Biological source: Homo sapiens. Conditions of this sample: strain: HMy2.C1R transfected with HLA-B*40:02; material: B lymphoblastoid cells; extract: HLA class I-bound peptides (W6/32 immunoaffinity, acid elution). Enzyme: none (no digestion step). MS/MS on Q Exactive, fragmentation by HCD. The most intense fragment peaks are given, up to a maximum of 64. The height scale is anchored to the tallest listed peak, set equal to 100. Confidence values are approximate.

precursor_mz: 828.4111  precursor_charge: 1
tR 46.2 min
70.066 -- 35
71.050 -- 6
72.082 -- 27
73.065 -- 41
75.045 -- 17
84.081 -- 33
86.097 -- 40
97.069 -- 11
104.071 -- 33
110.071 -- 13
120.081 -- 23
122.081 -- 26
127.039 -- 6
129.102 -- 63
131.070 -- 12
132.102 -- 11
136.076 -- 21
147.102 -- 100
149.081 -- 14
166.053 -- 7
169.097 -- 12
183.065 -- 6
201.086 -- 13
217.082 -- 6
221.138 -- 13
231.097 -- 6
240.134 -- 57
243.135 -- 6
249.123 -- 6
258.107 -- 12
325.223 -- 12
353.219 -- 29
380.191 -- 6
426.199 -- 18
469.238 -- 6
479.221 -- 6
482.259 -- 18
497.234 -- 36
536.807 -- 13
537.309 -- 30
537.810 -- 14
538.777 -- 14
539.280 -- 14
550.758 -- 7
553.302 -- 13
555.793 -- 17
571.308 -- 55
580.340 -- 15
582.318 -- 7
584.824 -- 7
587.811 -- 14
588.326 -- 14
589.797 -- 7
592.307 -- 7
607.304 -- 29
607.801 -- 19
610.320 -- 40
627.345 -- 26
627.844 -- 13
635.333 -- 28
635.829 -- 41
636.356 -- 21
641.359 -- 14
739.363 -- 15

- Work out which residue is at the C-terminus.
  Alanine [A].

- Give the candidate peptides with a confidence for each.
  GEAPAALEA (confident)

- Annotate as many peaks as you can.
  70.066	immonium P
86.097	immonium L/I
201.086	y2-H2O
240.134	internal APA
258.107	b3
353.219	internal PAAL
426.199	b5
469.238	a6
479.221	b6-H2O
482.259	internal PAALE
497.234	b6
553.302	y6-H2O
571.308	y6
592.307	b7-H2O
610.320	b7
739.363	b8

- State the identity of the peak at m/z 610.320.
  The ion b7 gives the peak at m/z 610.320; it corresponds to the first 7 residues (GEAPAAL), charge 1+.

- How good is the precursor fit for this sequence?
  m/z (calc) = 828.4098; error = +1.6 ppm.

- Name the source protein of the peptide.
  Cytoplasmic dynein 1 heavy chain 1 (DYNC1H1, Q14204), residues 46 to 54.

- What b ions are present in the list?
  b3, b5, b6, b7 and b8.